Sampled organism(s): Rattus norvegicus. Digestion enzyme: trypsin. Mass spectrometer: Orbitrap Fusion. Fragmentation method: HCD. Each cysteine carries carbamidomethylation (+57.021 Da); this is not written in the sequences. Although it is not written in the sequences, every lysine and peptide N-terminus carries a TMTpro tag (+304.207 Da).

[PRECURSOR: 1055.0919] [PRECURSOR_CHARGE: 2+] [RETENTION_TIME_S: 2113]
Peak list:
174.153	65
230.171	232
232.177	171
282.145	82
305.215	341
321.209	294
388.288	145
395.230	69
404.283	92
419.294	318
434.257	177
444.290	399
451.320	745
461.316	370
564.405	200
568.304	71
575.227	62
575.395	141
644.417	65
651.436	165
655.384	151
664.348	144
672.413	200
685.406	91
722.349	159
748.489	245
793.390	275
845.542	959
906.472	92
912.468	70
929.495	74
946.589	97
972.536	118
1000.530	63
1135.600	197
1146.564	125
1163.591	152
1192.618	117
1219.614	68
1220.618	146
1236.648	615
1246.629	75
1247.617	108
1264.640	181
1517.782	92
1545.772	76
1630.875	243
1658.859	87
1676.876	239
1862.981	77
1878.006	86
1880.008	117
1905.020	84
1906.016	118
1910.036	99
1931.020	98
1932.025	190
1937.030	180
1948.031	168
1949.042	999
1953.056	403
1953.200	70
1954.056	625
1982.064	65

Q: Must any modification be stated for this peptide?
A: None.

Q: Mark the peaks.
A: 282.145 is internal-PPS; 305.215 is tag ion; 395.230 is internal-PPSL; 451.320 is y1; 461.316 is b1; 564.405 is y2; 644.417 is a3; 651.436 is y3; 655.384 is b3-NH3; 672.413 is b3; 748.489 is y4; 845.542 is y5; 912.468 is b5-NH3; 929.495 is b5; 946.589 is y6; 972.536 is a6; 1000.530 is b6; 1135.600 is a7; 1146.564 is b7-NH3; 1163.591 is b7; 1236.648 is a8; 1246.629 is b8-H2O; 1247.617 is b8-NH3; 1264.640 is b8; 1517.782 is a11; 1545.772 is b11; 1630.875 is a12; 1658.859 is b12

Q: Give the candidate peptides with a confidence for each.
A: RPNPCAYTPPSLK 0.99

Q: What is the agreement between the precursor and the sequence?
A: The calculated m/z comes out at 1055.0922, for an error of -0.3 ppm.

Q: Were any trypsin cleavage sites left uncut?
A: No.

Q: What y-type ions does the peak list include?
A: y1, y2, y3, y4, y5 and y6.

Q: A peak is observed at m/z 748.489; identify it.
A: The peak at m/z 748.489 is the ion y4, which here means the last 4 residues (PSLK), charge 1+.